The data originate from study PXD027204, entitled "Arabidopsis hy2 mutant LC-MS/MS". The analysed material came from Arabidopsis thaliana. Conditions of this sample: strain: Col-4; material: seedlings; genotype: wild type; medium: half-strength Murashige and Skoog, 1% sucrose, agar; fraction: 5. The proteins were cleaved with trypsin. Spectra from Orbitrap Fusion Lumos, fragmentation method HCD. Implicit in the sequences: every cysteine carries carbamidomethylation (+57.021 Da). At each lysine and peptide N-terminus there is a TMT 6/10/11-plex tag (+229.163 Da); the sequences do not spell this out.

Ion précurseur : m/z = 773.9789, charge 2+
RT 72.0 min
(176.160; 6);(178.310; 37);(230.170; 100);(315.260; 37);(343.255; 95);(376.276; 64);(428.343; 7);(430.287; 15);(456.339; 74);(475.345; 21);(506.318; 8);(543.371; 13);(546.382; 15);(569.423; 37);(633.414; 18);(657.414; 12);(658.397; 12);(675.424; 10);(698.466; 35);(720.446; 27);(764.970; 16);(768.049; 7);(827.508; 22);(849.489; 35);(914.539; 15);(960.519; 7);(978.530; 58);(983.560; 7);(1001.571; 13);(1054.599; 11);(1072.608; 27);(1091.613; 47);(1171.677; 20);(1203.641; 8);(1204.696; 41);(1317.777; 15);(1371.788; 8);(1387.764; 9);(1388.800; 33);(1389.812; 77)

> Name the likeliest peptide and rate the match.
LLIEESSAVK
How sure: confident, 99%

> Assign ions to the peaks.
230.170 intact tag
315.260 a1
343.255 b1
376.276 y1
428.343 a2
456.339 b2
475.345 y2
546.382 y3
569.423 b3
633.414 y4
698.466 b4
720.446 y5
764.970 precursor-H2O++
827.508 b5
849.489 y6
914.539 b6
960.519 y7-H2O
978.530 y7
983.560 b7-H2O
1001.571 b7
1054.599 b8-H2O
1072.608 b8
1091.613 y8
1171.677 b9
1204.696 y9

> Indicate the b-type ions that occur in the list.
b1, b2, b3, b4, b5, b6, b7, b8 and b9.

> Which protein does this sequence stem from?
Glutathione synthetase, chloroplastic (GSH2, P46416), residues 353 to 362; number of other genes with the same peptide: 4.

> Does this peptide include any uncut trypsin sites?
No.